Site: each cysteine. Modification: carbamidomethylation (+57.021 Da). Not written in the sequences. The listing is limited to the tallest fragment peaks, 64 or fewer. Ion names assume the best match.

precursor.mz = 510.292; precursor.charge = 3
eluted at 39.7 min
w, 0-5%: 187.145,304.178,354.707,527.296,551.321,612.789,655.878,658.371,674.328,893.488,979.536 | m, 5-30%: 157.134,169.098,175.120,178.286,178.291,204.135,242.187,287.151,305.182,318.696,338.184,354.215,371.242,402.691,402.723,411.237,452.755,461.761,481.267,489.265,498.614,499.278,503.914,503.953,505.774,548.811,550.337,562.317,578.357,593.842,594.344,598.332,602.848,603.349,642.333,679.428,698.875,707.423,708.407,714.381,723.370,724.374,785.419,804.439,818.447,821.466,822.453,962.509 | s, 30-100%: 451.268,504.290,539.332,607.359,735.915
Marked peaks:
169.10: int PA
175.12: y1
187.15: a2
318.70: b6²⁺
338.18: y2
354.22: b7²⁺
354.71: y6²⁺
371.24: b3
402.72: b8-NH3²⁺
411.24: b8²⁺
451.27: y3
452.76: b9-H2O²⁺
461.76: b9²⁺
481.27: b10-H2O²⁺
504.29: precursor-H2O³⁺
539.33: b5
550.34: y4
607.36: y5
679.43: a7
707.42: b7
708.41: y6
804.44: b8-NH3
821.47: b8
822.45: y7
893.49: y8
962.51: b10-NH3
979.54: b10
Peptide call: TLRPAPANTGVIYR
Probability correct: 0.99
Modifications: none | Molecular formula: C68H113N21O19 | Cleavages seen: 10 of 13 | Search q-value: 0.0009 | Protein: UDP-3-O-acyl-N-acetylglucosamine deacetylase (lpxC, P0A727) | Position in protein: 27-40 | Protein's organism: Escherichia coli | Observed mass: 1527.854 Da

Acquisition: The material is from Escherichia coli. Experimental condition: fraction: peptide SEC fraction 11. Proteolytic enzyme: trypsin. Spectra were recorded on Orbitrap Fusion Lumos using HCD fragmentation.